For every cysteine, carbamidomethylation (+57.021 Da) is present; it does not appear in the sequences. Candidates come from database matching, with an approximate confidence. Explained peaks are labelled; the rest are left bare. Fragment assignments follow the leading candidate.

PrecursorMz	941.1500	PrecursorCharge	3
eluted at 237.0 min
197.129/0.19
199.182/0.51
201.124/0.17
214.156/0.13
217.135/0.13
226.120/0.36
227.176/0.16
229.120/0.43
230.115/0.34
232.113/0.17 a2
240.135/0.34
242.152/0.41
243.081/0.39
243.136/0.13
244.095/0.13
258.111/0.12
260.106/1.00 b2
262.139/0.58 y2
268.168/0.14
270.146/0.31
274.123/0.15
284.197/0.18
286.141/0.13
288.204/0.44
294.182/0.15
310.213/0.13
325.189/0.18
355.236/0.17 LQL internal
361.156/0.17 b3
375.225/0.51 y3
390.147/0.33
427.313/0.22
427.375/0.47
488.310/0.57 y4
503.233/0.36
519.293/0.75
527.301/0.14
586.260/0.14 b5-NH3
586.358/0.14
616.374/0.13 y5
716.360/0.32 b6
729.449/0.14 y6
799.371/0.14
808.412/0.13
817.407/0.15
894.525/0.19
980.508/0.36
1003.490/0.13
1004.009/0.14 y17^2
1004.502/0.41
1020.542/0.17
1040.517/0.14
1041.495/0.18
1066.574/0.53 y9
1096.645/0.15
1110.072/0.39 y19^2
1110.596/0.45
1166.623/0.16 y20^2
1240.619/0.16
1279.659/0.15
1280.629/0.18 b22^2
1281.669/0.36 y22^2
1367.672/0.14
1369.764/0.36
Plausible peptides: {"VCTQ[Deamidated]LLVSRPDEENISSYLQLIDK": "fairly confident"}
PTMs: deamidation on Q4
Chemical formula: C122H201N31O43S
Error: +2.4 ppm
Matched intensity: 33%
Source protein: Protein Smaug homolog 1 (SAMD4A, Q9UPU9)
Organism: Homo sapiens

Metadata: Taxon: Homo sapiens. Conditions of this sample: material: eutopic endometrial stromal cells; clinical group: control (no endometriosis); method: SILAC spike-in standard, Q Exactive LC-MS/MS. Protease used: trypsin. Fragmented using HCD.